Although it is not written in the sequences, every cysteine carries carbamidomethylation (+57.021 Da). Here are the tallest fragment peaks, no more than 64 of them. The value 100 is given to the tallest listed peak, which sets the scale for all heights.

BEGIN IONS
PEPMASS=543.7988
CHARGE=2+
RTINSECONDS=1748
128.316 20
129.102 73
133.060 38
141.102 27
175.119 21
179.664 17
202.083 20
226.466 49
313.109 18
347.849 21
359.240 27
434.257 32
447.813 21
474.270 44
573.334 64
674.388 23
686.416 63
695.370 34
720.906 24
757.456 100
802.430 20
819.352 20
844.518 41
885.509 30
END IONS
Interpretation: SNQALVDALR (prob. 0.99)
Mods: none
Elemental formula: C45H79N15O16
Theoretical neutral mass: 1085.5829 Da
Intensity explained: 47%
Annotation: y1 = 175.119; b2 = 202.083; y3 = 359.240; y8-18^2 = 434.257; y4 = 474.270; y5 = 573.334; y6 = 686.416; y7 = 757.456; y8 = 885.509

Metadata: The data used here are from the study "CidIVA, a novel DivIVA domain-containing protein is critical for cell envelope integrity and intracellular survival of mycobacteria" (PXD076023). The study examines the function of DivIVA-domain proteins of Mycobacterium smegmatis, here the interaction partners of Msm5083 in lipid biogenesis. Anti-FLAG immunoprecipitates from a strain expressing 3XFLAG-tagged Msm5083 and from a control strain carrying the empty 3XFLAG vector, both grown 12 h, were compared in four biological replicates each. Sample details: organism: Mycobacterium smegmatis; material: cell lysate immunoprecipitate; treatment: anti-FLAG pull-down; time: 12 h growth. enzyme=trypsin. Acquisition details: instrument orbitrap, fragmentation HCD.